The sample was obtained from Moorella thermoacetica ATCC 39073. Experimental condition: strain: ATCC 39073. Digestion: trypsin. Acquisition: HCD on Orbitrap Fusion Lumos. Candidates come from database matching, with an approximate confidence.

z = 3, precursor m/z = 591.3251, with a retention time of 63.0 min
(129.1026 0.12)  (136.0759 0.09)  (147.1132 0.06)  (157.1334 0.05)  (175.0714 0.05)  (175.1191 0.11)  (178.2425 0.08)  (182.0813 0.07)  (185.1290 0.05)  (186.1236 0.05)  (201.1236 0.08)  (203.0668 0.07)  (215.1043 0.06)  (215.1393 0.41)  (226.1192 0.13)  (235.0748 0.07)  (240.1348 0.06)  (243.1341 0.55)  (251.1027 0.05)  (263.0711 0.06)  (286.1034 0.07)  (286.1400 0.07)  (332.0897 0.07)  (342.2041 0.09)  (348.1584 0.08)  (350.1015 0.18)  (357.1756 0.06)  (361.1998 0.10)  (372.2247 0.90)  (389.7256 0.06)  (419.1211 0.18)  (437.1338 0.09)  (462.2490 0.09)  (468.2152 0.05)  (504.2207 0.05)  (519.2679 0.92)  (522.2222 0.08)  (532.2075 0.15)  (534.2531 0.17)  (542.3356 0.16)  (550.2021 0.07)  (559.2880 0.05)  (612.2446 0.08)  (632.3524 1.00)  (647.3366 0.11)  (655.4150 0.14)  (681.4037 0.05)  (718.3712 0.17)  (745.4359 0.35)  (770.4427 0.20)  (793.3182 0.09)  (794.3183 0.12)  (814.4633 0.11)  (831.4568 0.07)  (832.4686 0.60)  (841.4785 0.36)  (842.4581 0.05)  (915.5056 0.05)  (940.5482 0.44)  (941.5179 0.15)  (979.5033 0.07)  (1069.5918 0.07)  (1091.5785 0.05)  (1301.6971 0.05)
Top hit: VDAGKPLPYLALGDTNK (probable)
Mods: none
Chemical formula: C80H130N20O25
Theoretical neutral mass: 1770.9516 Da
Precursor mass error: +1.1 ppm
Share of listed intensity explained: 15%
Bonds covered: 10 of 16
Neutral mass: 1770.953 Da
Order taken from the database: V1-D2, G4-K5, P6-L7, G13-N16
Explained peaks:
147.1132  y1
534.2531  y5
647.3366  y6
718.3712  y7
831.4568  y8
1091.5785  y10
1301.6971  y12
215.1043  b2
286.1400  b3
681.4037  b7
389.7256  b8^2
941.5179  b9
129.1026  y1-H2O
770.4427  y15-H2O^2
462.2490  b9-H2O^2
136.0759  Y immonium
Further peaks fit a co-eluting peptide: SDM(+15.99)SLIGTWR, charge 2, m/z 591.29; its peaks: y1 175.1191, b2 203.0668, b3 350.1015, y2 361.1998, b4 437.1338, y4 519.2679, y5 632.3524, y6 745.4359, y7 832.4686, y8 979.5033